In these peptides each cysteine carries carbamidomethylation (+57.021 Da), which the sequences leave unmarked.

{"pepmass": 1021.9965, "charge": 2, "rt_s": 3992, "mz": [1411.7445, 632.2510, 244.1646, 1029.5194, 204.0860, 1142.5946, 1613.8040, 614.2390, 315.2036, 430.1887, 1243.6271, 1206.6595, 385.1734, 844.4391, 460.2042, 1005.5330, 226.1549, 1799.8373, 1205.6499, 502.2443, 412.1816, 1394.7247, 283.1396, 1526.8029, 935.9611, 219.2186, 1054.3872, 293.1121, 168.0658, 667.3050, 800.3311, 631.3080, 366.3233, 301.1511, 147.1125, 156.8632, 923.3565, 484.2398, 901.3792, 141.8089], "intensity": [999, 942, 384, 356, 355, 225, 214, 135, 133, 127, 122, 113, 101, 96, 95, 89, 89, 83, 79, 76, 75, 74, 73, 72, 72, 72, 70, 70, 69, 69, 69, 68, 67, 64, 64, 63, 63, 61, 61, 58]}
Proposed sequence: GDKESDPATINAATEIDAPK
Reliability: 99%
Monoisotopic mass: 2041.9804 Da; Explained intensity: 73%; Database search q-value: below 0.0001; Protein: Tenascin (Tnc, Q80YX1); Precursor neutral mass: 2041.978 Da; Order not shown by the fragments: G1-D2, S5-D6, P7-A8, N11-A12, A13-D17
Assignments:
y14: 1411.7445
b6: 632.2510
y2: 244.1646
y10: 1029.5194
y11: 1142.5946
y16: 1613.8040
b6-H2O: 614.2390
y3: 315.2036
b4: 430.1887
internal-DPAT: 385.1734
y8: 844.4391
internal-DKES: 460.2042
y2-H2O: 226.1549
b18: 1799.8373
b4-H2O: 412.1816
y14-NH3: 1394.7247
b3-H2O: 283.1396
y18^2: 935.9611
b8: 800.3311
b3: 301.1511
y1: 147.1125
b9: 901.3792

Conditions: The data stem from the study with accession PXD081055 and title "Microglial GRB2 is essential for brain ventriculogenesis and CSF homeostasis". Sample origin: Mus musculus. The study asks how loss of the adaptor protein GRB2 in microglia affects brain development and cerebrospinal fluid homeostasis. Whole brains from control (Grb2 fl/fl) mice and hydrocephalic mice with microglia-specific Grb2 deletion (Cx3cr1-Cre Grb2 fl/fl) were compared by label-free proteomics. Recorded for this sample: material: whole brain; genotype: microglia-specific Grb2 knockout (Cx3cr1-Cre Grb2 fl/fl); health: hydrocephalus. The proteins underwent trypsin digestion. Measured on Q Exactive Plus (HCD).